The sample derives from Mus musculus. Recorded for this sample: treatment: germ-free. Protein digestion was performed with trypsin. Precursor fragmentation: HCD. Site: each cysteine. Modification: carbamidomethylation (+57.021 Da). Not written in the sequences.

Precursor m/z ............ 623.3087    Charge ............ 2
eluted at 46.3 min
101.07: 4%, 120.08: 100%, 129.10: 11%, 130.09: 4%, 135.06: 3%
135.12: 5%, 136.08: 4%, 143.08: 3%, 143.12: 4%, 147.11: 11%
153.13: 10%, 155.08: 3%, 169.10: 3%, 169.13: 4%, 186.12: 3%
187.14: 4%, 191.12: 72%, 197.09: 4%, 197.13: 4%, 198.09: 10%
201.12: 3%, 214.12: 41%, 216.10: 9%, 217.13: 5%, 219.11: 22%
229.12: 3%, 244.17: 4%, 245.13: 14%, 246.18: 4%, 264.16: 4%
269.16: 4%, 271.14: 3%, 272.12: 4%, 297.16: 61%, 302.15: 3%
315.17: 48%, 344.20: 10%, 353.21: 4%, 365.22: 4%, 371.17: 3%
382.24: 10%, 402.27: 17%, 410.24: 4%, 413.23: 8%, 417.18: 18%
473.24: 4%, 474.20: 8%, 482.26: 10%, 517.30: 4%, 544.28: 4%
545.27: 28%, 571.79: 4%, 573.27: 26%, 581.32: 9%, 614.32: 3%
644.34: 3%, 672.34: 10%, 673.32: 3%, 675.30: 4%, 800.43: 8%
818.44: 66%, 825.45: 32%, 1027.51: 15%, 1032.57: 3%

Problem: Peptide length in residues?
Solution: The peptide has 11 residues.

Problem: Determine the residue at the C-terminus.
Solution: Lysine, symbol K.

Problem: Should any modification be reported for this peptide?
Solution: Yes. To be listed: a heavy SILAC label on K11.

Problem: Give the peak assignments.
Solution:
  120.08 immonium F
  191.12 a2
  825.45 y7
  219.11 b2
  1027.51 y9
  344.20 int PFV
  482.26 y4
  153.13 y1
  581.32 y5
  413.23 y7^2
  135.12 y1-H2O
  353.21 y3
  544.28 int PFVEA
  473.24 int PFVE
  264.16 y2-H2O
  673.32 int PFVEAE

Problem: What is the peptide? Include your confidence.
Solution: AFSDPFVEAEK[+6.0201] (confidence 99%)

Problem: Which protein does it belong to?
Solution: Heat shock 70 kDa protein 4 (Hspa4, Q61316), residues 74 to 84.